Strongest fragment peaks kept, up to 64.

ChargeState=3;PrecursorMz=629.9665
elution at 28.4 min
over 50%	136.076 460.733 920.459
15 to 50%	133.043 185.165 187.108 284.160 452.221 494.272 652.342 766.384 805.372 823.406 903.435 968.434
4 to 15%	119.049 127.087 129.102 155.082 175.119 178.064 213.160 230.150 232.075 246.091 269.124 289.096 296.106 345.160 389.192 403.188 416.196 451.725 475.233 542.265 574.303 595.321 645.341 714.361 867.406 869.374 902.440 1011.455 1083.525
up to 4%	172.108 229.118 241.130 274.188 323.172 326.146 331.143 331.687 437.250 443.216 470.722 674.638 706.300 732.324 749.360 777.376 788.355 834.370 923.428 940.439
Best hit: [Carbamyl]-TKAMVAC[Carbamidomethyl]YPGNGTGYVR - 99%
Molecular formula: C80H126N24O25S2
Precursor mass error: +0.5 ppm
Protein match: Egl nine homolog 1 (EGLN1, Q9GZT9)
Protein positions: 296-312
Species: Homo sapiens
Order not shown by the fragments: T1-M4
Marked peaks: 127.087 is internal-PG-28, 133.043 is immonium C(cam), 136.076 is immonium Y, 155.082 is internal-PG, 175.119 is y1, 229.118 is b4-18^2+, 232.075 is internal-AC[Carbamidomethyl], 269.124 is internal-PGN, 274.188 is y2, 323.172 is b6^2+, 326.146 is internal-PGNG, 331.143 is internal-VAC[Carbamidomethyl], 403.188 is b7^2+, 437.250 is y3, 451.725 is y9-18^2+, 452.221 is y9-17^2+, 460.733 is y9^2+, 475.233 is b4, 494.272 is y4, 542.265 is y10^2+, 574.303 is b5, 595.321 is y5, 645.341 is b6, 652.342 is y6, 749.360 is y7-17, 766.384 is y7, 777.376 is a7, 805.372 is b7, 823.406 is y8, 902.440 is y9-18, 903.435 is y9-17, 920.459 is y9, 940.439 is a8, 968.434 is b8, 1083.525 is y10

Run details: The sample was sourced from Homo sapiens. Experimental condition: strain: HEK293T; medium: DMEM with 10% fetal calf serum and 2 mM glutamine; method: Q Exactive, HCD, label-free. The digest was prepared with trypsin. Ion dissociation was performed by HCD.